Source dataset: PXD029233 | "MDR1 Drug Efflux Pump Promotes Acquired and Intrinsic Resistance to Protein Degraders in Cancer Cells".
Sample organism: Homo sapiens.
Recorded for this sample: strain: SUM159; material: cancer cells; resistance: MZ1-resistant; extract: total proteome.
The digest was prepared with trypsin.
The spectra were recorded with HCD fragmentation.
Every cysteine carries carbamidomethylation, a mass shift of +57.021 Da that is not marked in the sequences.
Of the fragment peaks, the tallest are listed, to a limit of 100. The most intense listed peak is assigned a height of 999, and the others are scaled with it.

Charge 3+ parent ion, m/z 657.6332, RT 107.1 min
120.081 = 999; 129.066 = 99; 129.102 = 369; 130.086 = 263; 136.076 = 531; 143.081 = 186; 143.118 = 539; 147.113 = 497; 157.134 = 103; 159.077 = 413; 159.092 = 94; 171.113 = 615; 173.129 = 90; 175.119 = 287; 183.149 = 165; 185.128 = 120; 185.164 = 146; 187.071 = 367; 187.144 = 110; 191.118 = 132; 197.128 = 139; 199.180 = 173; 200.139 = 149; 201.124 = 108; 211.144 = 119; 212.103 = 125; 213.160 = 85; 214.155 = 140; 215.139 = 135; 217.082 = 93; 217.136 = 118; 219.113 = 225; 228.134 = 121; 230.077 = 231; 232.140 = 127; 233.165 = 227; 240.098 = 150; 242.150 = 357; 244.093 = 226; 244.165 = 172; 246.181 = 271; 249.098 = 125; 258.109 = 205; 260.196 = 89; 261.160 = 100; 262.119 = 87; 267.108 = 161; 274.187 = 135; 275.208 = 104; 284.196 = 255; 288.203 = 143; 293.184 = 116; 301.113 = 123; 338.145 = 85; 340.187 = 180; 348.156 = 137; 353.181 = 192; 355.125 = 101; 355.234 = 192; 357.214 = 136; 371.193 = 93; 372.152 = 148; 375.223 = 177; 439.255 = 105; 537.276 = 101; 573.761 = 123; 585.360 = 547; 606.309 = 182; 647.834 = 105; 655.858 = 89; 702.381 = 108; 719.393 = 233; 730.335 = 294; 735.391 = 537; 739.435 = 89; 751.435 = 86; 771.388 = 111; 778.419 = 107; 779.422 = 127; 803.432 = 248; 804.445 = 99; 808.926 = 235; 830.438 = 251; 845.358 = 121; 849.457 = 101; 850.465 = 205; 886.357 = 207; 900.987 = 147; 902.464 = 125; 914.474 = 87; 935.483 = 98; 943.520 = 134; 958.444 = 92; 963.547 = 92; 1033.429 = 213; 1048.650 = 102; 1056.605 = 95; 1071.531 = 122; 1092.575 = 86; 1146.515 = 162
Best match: AANDAGYFNDEM(ox)APIEVK (probable, 90%)
Modifications: oxidation on M12
Molecular formula: C85H127N21O31S
Bond coverage: 7 of 17
Protein match: 3-ketoacyl-CoA thiolase, mitochondrial (ACAA2, P42765)
Protein's organism: Homo sapiens
Fragment annotation: 120.08 = imm F, 129.10 = y1-H2O, 130.09 = y1-NH3, 136.08 = imm Y, 143.08 = b2, 147.11 = y1, 240.10 = b3-NH3, 244.09 = int. DAG, 246.18 = y2, 293.18 = y5^2, 301.11 = int. AND, 340.19 = int. PIE, 355.13 = b4-NH3, 357.21 = y3-H2O, 372.15 = b4, 375.22 = y3, 439.26 = int. PIEV, 585.36 = y5, 739.44 = y7-CH4SO, 803.43 = y7